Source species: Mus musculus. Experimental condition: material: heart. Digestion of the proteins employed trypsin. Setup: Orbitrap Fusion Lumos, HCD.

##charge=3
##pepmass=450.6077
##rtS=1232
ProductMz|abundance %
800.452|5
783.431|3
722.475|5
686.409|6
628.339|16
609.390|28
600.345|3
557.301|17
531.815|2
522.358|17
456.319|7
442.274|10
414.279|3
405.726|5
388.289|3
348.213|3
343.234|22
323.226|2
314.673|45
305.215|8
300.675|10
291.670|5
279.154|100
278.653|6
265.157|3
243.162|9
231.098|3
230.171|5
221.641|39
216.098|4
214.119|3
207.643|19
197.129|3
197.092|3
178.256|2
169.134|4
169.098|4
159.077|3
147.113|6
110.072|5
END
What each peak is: 279.154 b2++, 314.673 b3++, 221.641 b1++, 609.390 y3, 522.358 y2, 557.301 b2, 628.339 b3, 442.274 b1, 305.215 whole tag, 722.475 y4, 405.726 b5-H2O++, 110.072 imm(H), 414.279 a1, 159.077 int. SA, 600.345 a3
Candidates, best first:
  [TMTpro]-HDALSAK[TMTpro] [95%]
Modifications: a TMTpro tag on the N-terminus and a TMTpro tag on K7
Error: +3.9 ppm
Explained intensity: 68%
Bonds covered: 5 of 6
From protein: Fumarate hydratase, mitochondrial (Fh, P97807)
Neutral mass: 1348.801 Da
Residues whose order the peaks leave open: A6-K7